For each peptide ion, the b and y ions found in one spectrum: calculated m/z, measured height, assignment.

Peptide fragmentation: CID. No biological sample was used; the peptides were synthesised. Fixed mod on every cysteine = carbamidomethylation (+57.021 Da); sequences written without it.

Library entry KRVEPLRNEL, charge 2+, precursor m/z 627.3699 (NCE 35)
x=261.145 y=7 <y2>
x=285.203 y=145 <b2>
x=375.187 y=4 <y3>
x=384.272 y=93 <b3>
x=435.738 y=8 <y7^2>
x=440.280 y=361 <b7^2>
x=485.272 y=63 <y8^2>
x=497.301 y=345 <b8^2>
x=513.314 y=693 <b4>
x=531.289 y=124 <y4>
x=561.823 y=1000 <b9^2>
x=563.322 y=524 <y9^2>
x=610.367 y=756 <b5>
x=644.373 y=20 <y5>
x=723.451 y=134 <b6>
x=741.425 y=950 <y6>
x=870.468 y=71 <y7>
x=879.552 y=44 <b7>
x=969.536 y=373 <y8>
x=993.595 y=7 <b8>
x=1125.637 y=29 <y9>

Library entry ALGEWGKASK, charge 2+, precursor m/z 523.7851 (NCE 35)
x=147.113 y=1 <y1>
x=185.128 y=116 <b2>
x=234.145 y=46 <y2>
x=242.150 y=79 <b3>
x=305.182 y=81 <y3>
x=338.692 y=77 <y6^2>
x=371.193 y=111 <b4>
x=403.214 y=88 <y7^2>
x=407.216 y=4 <b8^2>
x=431.725 y=1000 <y8^2>
x=433.277 y=43 <y4>
x=488.267 y=345 <y9^2>
x=490.298 y=233 <y5>
x=557.272 y=67 <b5>
x=614.293 y=20 <b6>
x=676.378 y=632 <y6>
x=742.388 y=40 <b7>
x=805.420 y=124 <y7>
x=813.425 y=90 <b8>
x=862.442 y=764 <y8>
x=900.457 y=108 <b9>
x=975.526 y=8 <y9>

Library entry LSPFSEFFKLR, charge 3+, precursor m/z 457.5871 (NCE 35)
x=175.119 y=49 <y1>
x=201.123 y=218 <b2>
x=282.187 y=8 <y4^2>
x=288.203 y=15 <y2>
x=298.176 y=19 <b3>
x=355.721 y=22 <y5^2>
x=416.298 y=25 <y3>
x=420.242 y=53 <y6^2>
x=463.758 y=19 <y7^2>
x=532.277 y=7 <b5>
x=537.293 y=41 <y8^2>
x=542.279 y=22 <b9^2>
x=585.819 y=1000 <y9^2>
x=598.821 y=11 <b10^2>
x=629.335 y=84 <y10^2>
x=661.319 y=104 <b6>
x=710.435 y=8 <y5>
x=808.388 y=1 <b7>
x=926.509 y=1 <y7>

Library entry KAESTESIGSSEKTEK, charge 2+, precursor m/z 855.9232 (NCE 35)
x=276.155 y=32 <y2>
x=329.182 y=47 <b3>
x=377.203 y=176 <y3>
x=416.214 y=30 <b4>
x=452.225 y=4 <b9^2>
x=489.759 y=3 <y9^2>
x=505.298 y=150 <y4>
x=517.262 y=44 <b5>
x=533.275 y=20 <y10^2>
x=539.257 y=10 <b11^2>
x=603.778 y=9 <b12^2>
x=634.341 y=56 <y5>
x=646.304 y=208 <b6>
x=648.320 y=27 <y12^2>
x=667.825 y=26 <b13^2>
x=691.836 y=39 <y13^2>
x=718.349 y=130 <b14^2>
x=721.373 y=154 <y6>
x=733.336 y=67 <b7>
x=756.357 y=245 <y14^2>
x=782.870 y=554 <b15^2>
x=791.876 y=1000 <y15^2>
x=808.405 y=197 <y7>
x=865.426 y=461 <y8>
x=903.442 y=80 <b9>
x=978.510 y=187 <y9>
x=990.474 y=97 <b10>
x=1065.542 y=395 <y10>
x=1077.506 y=43 <b11>
x=1194.585 y=160 <y11>
x=1206.548 y=214 <b12>
x=1295.633 y=105 <y12>
x=1334.643 y=224 <b13>
x=1382.665 y=184 <y13>
x=1435.691 y=25 <b14>
x=1511.707 y=55 <y14>
x=1564.734 y=24 <b15>
x=1582.744 y=48 <y15>

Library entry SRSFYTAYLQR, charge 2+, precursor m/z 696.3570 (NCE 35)
x=244.140 y=183 <b2>
x=303.178 y=122 <y2>
x=321.156 y=24 <b5^2>
x=331.172 y=72 <b3>
x=376.208 y=7 <y6^2>
x=407.198 y=18 <b7^2>
x=416.262 y=146 <y3>
x=478.241 y=56 <b4>
x=488.730 y=55 <b8^2>
x=531.274 y=39 <y8^2>
x=545.272 y=57 <b9^2>
x=574.790 y=8 <y9^2>
x=579.325 y=333 <y4>
x=609.301 y=21 <b10^2>
x=641.304 y=154 <b5>
x=650.362 y=436 <y5>
x=652.841 y=140 <y10^2>
x=742.352 y=125 <b6>
x=751.410 y=886 <y6>
x=813.389 y=453 <b7>
x=914.473 y=693 <y7>
x=976.452 y=656 <b8>
x=1061.542 y=578 <y8>
x=1089.536 y=441 <b9>
x=1148.573 y=1000 <y9>
x=1217.595 y=652 <b10>
x=1304.675 y=2 <y10>

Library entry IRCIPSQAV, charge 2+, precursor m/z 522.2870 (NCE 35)
x=189.123 y=59 <y2>
x=270.192 y=13 <b2>
x=272.157 y=1 <b4^2>
x=317.182 y=13 <y3>
x=320.684 y=2 <b5^2>
x=364.200 y=2 <b6^2>
x=404.214 y=17 <y4>
x=428.229 y=101 <b7^2>
x=430.223 y=22 <b3>
x=463.747 y=1000 <b8^2>
x=465.745 y=3 <y8^2>
x=501.267 y=474 <y5>
x=543.307 y=545 <b4>
x=614.351 y=10 <y6>
x=640.360 y=23 <b5>
x=727.392 y=35 <b6>
x=774.381 y=19 <y7>
x=855.451 y=175 <b7>
x=926.488 y=42 <b8>
x=930.483 y=2 <y8>

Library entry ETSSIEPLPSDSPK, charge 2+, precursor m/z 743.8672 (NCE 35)
x=231.098 y=8 <b2>
x=244.166 y=13 <y2>
x=318.130 y=5 <b3>
x=331.198 y=16 <y3>
x=405.162 y=14 <b4>
x=420.727 y=1 <y8^2>
x=446.225 y=8 <y4>
x=485.248 y=2 <y9^2>
x=518.246 y=106 <b5>
x=533.257 y=9 <y5>
x=541.790 y=13 <y10^2>
x=585.306 y=10 <y11^2>
x=630.309 y=291 <y6>
x=647.288 y=198 <b6>
x=679.346 y=7 <y13^2>
x=840.446 y=1000 <y8>
x=857.425 y=73 <b8>
x=954.478 y=1 <b9>
x=969.489 y=792 <y9>
x=1041.510 y=2 <b10>
x=1082.573 y=80 <y10>
x=1156.537 y=23 <b11>
x=1169.605 y=36 <y11>
x=1243.569 y=15 <b12>
x=1256.637 y=29 <y12>

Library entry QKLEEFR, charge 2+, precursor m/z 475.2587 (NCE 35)
x=175.119 y=78 <y1>
x=257.161 y=55 <b2>
x=322.187 y=1000 <y2>
x=347.182 y=34 <y5^2>
x=370.245 y=83 <b3>
x=388.203 y=31 <b6^2>
x=411.229 y=60 <y6^2>
x=451.230 y=321 <y3>
x=499.287 y=31 <b4>
x=580.273 y=373 <y4>
x=628.330 y=350 <b5>
x=693.357 y=980 <y5>
x=775.398 y=33 <b6>
x=821.452 y=10 <y6>

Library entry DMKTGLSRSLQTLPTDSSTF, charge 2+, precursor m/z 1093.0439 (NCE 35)
x=375.170 y=3 <b3>
x=441.198 y=2 <y4>
x=476.217 y=6 <b4>
x=533.239 y=2 <b5>
x=545.290 y=3 <b10^2>
x=556.225 y=9 <y5>
x=609.319 y=2 <b11^2>
x=646.323 y=11 <b6>
x=657.273 y=11 <y6>
x=659.843 y=4 <b12^2>
x=716.385 y=46 <b13^2>
x=733.355 y=11 <b7>
x=754.325 y=677 <y7>
x=770.386 y=3 <y14^2>
x=815.435 y=44 <b15^2>
x=855.439 y=12 <y16^2>
x=867.409 y=110 <y8>
x=872.949 y=285 <b16^2>
x=889.456 y=39 <b8>
x=905.963 y=21 <y17^2>
x=916.465 y=32 <b17^2>
x=959.981 y=42 <b18^2>
x=968.457 y=44 <y9>
x=970.010 y=64 <y18^2>
x=976.488 y=29 <b9>
x=1010.504 y=87 <b19^2>
x=1035.530 y=324 <y19^2>
x=1089.572 y=1 <b10>
x=1096.516 y=3 <y10>
x=1209.600 y=9 <y11>
x=1217.631 y=139 <b11>
x=1296.632 y=10 <y12>
x=1318.678 y=95 <b12>
x=1431.762 y=1000 <b13>
x=1452.733 y=19 <y13>
x=1528.815 y=7 <b14>
x=1539.765 y=42 <y14>
x=1629.863 y=11 <b15>
x=1652.849 y=9 <y15>
x=1709.870 y=31 <y16>
x=1744.890 y=10 <b16>
x=1810.918 y=35 <y17>
x=1831.922 y=2 <b17>
x=1918.954 y=1 <b18>

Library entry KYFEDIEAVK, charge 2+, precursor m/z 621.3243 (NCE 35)
x=246.181 y=143 <y2>
x=280.176 y=7 <y5^2>
x=292.166 y=59 <b2>
x=317.218 y=64 <y3>
x=337.690 y=16 <y6^2>
x=342.155 y=5 <b5^2>
x=439.234 y=25 <b3>
x=446.261 y=66 <y4>
x=463.219 y=43 <b7^2>
x=498.737 y=128 <b8^2>
x=548.271 y=36 <b9^2>
x=559.345 y=233 <y5>
x=568.277 y=86 <b4>
x=674.372 y=125 <y6>
x=683.304 y=111 <b5>
x=796.388 y=42 <b6>
x=803.415 y=168 <y7>
x=925.430 y=111 <b7>
x=950.483 y=714 <y8>
x=996.467 y=886 <b8>
x=1095.536 y=334 <b9>
x=1113.546 y=1000 <y9>

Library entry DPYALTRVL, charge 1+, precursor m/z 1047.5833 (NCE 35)
x=376.150 y=1 <b3>
x=387.271 y=1 <y3>
x=447.187 y=2 <b4>
x=488.319 y=1 <y4>
x=560.271 y=3 <b5>
x=601.403 y=2 <y5>
x=661.319 y=2 <b6>
x=672.440 y=3 <y6>
x=817.420 y=10 <b7>
x=835.504 y=15 <y7>
x=916.489 y=14 <b8>
x=932.556 y=1000 <y8>

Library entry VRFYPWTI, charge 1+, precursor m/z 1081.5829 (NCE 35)
x=403.245 y=428 <b3>
x=419.229 y=89 <y3>
x=516.282 y=1000 <y4>
x=566.309 y=631 <b4>
x=663.361 y=113 <b5>
x=679.345 y=253 <y5>
x=826.413 y=19 <y6>
x=849.441 y=457 <b6>
x=950.488 y=770 <b7>
x=982.515 y=188 <y7>

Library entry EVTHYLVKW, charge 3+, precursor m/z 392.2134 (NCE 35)
x=167.100 y=1 <y2^2>
x=205.097 y=49 <y1>
x=216.634 y=73 <y3^2>
x=229.118 y=11 <b2>
x=234.116 y=1 <b4^2>
x=273.176 y=19 <y4^2>
x=315.648 y=6 <b5^2>
x=330.166 y=20 <b3>
x=333.192 y=108 <y2>
x=354.708 y=23 <y5^2>
x=372.190 y=10 <b6^2>
x=421.724 y=2 <b7^2>
x=423.237 y=216 <y6^2>
x=432.261 y=1000 <y3>
x=467.225 y=8 <b4>
x=473.761 y=312 <y7^2>
x=523.295 y=7 <y8^2>
x=545.345 y=38 <y4>
x=630.288 y=1 <b5>
x=708.408 y=2 <y5>
x=743.372 y=1 <b6>
x=842.441 y=1 <b7>